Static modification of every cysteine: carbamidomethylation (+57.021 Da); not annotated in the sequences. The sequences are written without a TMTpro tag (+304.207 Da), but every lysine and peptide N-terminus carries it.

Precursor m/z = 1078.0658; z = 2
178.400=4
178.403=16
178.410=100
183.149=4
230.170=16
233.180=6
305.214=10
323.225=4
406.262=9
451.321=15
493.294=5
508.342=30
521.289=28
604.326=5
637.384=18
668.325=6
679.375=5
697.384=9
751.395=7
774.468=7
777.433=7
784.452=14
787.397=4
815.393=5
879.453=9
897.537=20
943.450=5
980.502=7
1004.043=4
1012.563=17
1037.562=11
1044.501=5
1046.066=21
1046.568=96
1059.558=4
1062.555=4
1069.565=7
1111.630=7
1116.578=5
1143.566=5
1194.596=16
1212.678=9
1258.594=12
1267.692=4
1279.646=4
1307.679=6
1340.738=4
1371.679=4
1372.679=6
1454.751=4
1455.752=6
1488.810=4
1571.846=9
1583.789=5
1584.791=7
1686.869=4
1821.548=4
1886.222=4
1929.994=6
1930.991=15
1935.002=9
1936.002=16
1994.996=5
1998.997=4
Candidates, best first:
  TDM[Oxidation]FQTVDLFEGK 0.99
Molecular formula: C84[13C]14H153N17[15N]4O30S
Calculated monoisotopic mass: 2154.1164 Da
Share of listed intensity explained: 45%
Protein match: Transgelin (TAGLN, Q01995)
Position in protein: 109-121
Precursor neutral mass: 2154.117 Da
Residues the ladder does not order: none
Ions assigned: tag ion = 305.214, b1 = 406.262, y1 = 451.321, a2 = 493.294, y2 = 508.342, b2 = 521.289, b3-CH4SO = 604.326, y3 = 637.384, b3 = 668.325, b4-CH4SO = 751.395, y4 = 784.452, a4 = 787.397, b4 = 815.393, b5-CH4SO = 879.453, y5 = 897.537, b5 = 943.450, b6-CH4SO = 980.502, y6 = 1012.563, b6 = 1044.501, parent-CH4SO 2+ = 1046.066, y7 = 1111.630, b7 = 1143.566, b8-CH4SO = 1194.596, y8 = 1212.678, b8 = 1258.594, b9-CH4SO = 1307.679, y9 = 1340.738, b9 = 1371.679, b9 iso1 = 1372.679, b10-CH4SO = 1454.751, b10-CH4SO iso1 = 1455.752, b11-CH4SO = 1583.789, b11-CH4SO iso1 = 1584.791

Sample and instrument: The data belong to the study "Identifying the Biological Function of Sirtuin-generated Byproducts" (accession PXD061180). The biological source of the sample is Homo sapiens. The sample: strain: HCT116; material: cell lysate; extract: soluble fraction after 48-58 °C heat gradient; multiplexed treatments: water control, O-acetyl-ADP-ribose, ADP-ribose, nicotinamide, NAD, AMP (1 mM each). Cleavage enzyme: trypsin. Measured on Orbitrap Fusion Lumos (HCD).